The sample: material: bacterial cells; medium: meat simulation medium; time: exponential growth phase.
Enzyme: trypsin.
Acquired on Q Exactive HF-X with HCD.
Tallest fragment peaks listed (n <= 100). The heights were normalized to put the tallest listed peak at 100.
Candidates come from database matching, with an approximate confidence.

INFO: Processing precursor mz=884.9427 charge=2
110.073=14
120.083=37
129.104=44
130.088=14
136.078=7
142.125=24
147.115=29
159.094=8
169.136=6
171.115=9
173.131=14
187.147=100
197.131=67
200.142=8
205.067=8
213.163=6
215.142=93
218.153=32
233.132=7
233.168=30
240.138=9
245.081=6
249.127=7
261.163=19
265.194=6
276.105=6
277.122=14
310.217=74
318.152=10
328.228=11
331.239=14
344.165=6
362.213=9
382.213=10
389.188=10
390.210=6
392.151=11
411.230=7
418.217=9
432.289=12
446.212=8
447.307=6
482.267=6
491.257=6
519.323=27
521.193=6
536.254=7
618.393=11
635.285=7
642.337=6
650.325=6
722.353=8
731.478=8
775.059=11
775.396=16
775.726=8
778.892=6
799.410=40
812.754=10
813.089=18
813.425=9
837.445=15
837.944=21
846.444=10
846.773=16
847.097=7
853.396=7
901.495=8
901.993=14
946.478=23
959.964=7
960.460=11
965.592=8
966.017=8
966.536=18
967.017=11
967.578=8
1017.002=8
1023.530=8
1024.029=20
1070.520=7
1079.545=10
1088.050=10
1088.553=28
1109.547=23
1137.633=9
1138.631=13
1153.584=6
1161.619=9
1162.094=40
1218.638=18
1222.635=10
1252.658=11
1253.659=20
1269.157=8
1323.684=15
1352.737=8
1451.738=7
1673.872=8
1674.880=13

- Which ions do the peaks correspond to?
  {"Imm-F": 120.083, "y(1)-H2O+": 129.104, "y(1)-NH3+": 130.088, "Imm-Y": 136.078, "y(1)+": 147.115, "b(2)+": 171.115, "b(3)+": 318.152, "b(5)-CH4SO+": 382.213, "y(3)+": 411.230, "a(5)+": 418.217, "b(5)+": 446.212, "y(4)+": 482.267, "b(7)-H2O+": 642.337, "y(7)+": 799.410, "y(8)+": 946.478, "y(9)+": 1109.547, "y(10)+": 1222.635, "y(11)+": 1323.684, "y(13)+": 1451.738}

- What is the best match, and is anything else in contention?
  {"GLM[Oxidation]GATLYFPGYATYK": "90%"}
Looks chimeric with: ITLFEDEKPSHVDGDSFLVSTLAK (3+, m/z 883.47): b(2)+ 215.142, y(2)+ 218.153, b(3)+ 328.228, y(3)+ 331.239, y(4)+ 432.289, y(5)+ 519.323, y(6)+ 618.393, y(7)+ 731.478, y(11)+ 1137.633, y(12)+ 1252.658